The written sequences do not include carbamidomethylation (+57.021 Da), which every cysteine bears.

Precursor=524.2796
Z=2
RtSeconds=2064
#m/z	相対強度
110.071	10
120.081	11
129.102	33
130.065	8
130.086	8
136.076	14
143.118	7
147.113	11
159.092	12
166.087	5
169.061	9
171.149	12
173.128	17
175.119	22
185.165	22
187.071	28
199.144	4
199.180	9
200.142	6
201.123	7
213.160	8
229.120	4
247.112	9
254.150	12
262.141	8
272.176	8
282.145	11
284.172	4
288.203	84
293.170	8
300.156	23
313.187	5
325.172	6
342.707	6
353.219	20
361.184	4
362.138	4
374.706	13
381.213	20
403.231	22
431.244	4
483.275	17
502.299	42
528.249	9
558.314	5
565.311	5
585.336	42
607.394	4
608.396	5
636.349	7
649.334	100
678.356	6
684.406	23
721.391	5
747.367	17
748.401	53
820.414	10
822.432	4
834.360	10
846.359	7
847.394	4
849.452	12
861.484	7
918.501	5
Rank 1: EGLVM[Oxidation]VDIR, confident
Modified residues: oxidation on M5; Chemical formula: C44H78N12O15S; Theoretical neutral mass: 1046.5430 Da; Error: +1.5 ppm; Explained intensity: 63%; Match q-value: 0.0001; Precursor neutral mass: 1046.545 Da; Residues the ladder does not order: none
Annotated peaks: 649.33 is y5, 288.20 is y2, 748.40 is y6, 585.34 is y5-64, 502.30 is y4, 187.07 is b2, 684.41 is y6-64, 300.16 is b3, 403.23 is y3, 185.17 is LV-28 internal, 175.12 is y1, 381.21 is b4-18, 374.71 is y6(2+), 282.15 is b3-18, 169.06 is b2-18, 528.25 is b5-18, 247.11 is VM[Oxidation] internal, 293.17 is y5-64(2+), 213.16 is LV internal, 861.48 is y7, 201.12 is DI-28 internal, 342.71 is y6-64(2+), 325.17 is y5(2+), 918.50 is y8, 362.14 is M[Oxidation]VD internal, 229.12 is DI internal, 431.24 is y7(2+)

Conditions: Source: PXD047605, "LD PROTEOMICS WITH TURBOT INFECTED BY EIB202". The sample analysed here came from Scophthalmus maximus. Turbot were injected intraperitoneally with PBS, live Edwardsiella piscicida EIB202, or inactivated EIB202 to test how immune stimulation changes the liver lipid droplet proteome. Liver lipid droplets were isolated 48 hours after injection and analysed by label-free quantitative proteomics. Liver homogenised in sucrose buffer, lipid droplets purified by ultracentrifugation and washing, proteins extracted; 4D label-free LC-MS/MS on Q Exactive HF. Sample details: material: liver lipid droplets; time: 48 hours post-injection; treatment: PBS injection (control). Digestion of the proteins employed trypsin. Fragment spectra were generated by HCD and measured on Q Exactive HF.